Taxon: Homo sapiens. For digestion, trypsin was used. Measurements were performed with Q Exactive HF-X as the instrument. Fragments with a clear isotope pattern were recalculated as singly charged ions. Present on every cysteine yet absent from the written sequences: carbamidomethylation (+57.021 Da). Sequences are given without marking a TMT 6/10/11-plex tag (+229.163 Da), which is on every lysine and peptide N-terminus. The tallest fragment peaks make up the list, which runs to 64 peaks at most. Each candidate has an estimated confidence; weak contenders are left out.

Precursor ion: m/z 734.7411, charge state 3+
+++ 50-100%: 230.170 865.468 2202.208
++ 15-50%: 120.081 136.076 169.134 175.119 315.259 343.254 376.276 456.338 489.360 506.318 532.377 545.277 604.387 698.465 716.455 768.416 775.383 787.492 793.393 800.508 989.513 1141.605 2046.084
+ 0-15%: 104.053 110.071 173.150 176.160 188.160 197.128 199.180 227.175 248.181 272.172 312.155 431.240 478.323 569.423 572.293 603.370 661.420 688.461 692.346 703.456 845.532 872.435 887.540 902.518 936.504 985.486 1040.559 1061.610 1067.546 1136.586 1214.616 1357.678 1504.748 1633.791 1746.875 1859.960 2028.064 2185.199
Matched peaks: y1 (175.119), y2 (532.377), y3 (661.420), y6 (1040.559), y7 (1141.605), y9 (1357.678), y10 (1504.748), y11 (1633.791), y12 (1746.875), y13 (1859.960), b1 (343.254), b2 (456.338), b3 (569.423), b4 (698.465), b5 (845.532), b7 (1061.610), y5-17 (936.504), a1 (315.259), prec (2202.208), immonium F (120.081), immonium Y (136.076), tag ion (230.170)
Top hit: LLLEFTDTSYEEKR
Match probability: 99%
Matched intensity: 45%
Species: Homo sapiens
Measured neutral mass: 2201.201 Da
Order taken from the database: T6-D7, S9-E11